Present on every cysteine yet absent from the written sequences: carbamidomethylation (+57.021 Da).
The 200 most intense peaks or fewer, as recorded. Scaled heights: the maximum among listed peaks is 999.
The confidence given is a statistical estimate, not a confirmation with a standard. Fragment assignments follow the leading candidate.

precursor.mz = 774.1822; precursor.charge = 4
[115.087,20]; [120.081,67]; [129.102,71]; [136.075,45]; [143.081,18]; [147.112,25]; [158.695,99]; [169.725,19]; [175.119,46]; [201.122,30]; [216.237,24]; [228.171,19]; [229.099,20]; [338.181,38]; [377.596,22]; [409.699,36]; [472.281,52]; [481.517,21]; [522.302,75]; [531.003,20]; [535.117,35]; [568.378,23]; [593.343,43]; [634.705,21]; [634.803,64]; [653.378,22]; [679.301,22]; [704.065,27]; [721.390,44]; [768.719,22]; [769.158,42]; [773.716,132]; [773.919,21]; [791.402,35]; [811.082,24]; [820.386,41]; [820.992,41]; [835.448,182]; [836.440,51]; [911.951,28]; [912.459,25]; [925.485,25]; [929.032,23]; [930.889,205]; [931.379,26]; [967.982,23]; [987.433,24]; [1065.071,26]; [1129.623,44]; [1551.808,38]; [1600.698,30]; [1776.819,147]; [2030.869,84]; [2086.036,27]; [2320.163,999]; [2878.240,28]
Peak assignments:
ion	m/z
y1	175.119
y2	338.181
y4	522.302
y5	593.343
y6	721.390
y7	835.448
b2	228.171
b6	568.378
b16^2	820.992
b18^2	929.032
b19^3	653.378
b21-NH3^2	1065.071
Y immonium	136.075
Peptide: VKVAVAIPNRPPDAVLTDTTSLNQAALYR
Posterior probability: 90%
Modified residues: none | Calculated mass: 3092.6982 Da | Bond coverage: 11 of 28 | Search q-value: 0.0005 | Source protein: Peroxisomal multifunctional enzyme type 2 (HSD17B4, P51659)

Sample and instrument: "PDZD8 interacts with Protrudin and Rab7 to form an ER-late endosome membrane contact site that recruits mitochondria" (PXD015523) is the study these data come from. This sample is of Homo sapiens origin. The study identifies interaction partners of the ER protein PDZD8 and of Protrudin (ZFYVE27) to characterise an ER–late endosome membrane contact site. Endogenous proteins were immunoprecipitated from crosslinked HCT116 cells with anti-PDZD8 or anti-Protrudin antibodies, or without antibody as control, in three biological replicates each, and analysed by label-free mass spectrometry. Sample conditions: strain: HCT116; material: cells; treatment: DSP crosslinking; extract: immunoprecipitation, on-bead tryptic digest. Digest: trypsin. These spectra were measured on Q Exactive Plus. Fragments with a clear isotope pattern were recalculated as singly charged ions.